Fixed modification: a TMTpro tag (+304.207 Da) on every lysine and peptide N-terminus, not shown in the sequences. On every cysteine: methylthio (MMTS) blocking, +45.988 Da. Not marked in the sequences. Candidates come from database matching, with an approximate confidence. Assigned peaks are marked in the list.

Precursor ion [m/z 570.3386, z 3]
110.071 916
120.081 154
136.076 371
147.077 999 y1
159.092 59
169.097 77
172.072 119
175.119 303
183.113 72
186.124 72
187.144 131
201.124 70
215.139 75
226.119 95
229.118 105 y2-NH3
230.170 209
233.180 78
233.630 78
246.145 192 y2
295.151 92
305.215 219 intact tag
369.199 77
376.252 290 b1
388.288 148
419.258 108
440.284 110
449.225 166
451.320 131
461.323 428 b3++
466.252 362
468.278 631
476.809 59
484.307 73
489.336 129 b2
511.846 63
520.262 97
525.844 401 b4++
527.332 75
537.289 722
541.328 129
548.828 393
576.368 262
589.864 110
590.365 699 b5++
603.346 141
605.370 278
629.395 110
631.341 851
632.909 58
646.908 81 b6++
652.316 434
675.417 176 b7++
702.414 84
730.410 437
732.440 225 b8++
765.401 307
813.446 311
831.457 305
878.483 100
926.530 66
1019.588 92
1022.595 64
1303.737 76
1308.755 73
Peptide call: ALKEEIGNVQ - almost certain
Formula: C63[13C]14H131N15[15N]4O23
Error: -4.5 ppm
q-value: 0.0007
Source protein: Kinectin (KTN1, Q86UP2)
Protein positions: 840-849
Protein's organism: Homo sapiens
Cleavage: one end was not made by the enzyme
Order taken from the database: none

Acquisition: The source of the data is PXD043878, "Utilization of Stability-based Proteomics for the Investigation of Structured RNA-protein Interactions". The sample comes from Homo sapiens. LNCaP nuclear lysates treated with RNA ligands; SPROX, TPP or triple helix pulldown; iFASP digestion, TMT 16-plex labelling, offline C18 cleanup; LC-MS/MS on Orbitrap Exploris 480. Sample details: strain: LNCaP; material: nuclear lysate. For digestion, trypsin was used. Spectra were acquired by HCD fragmentation; the instrument was Orbitrap Exploris 480.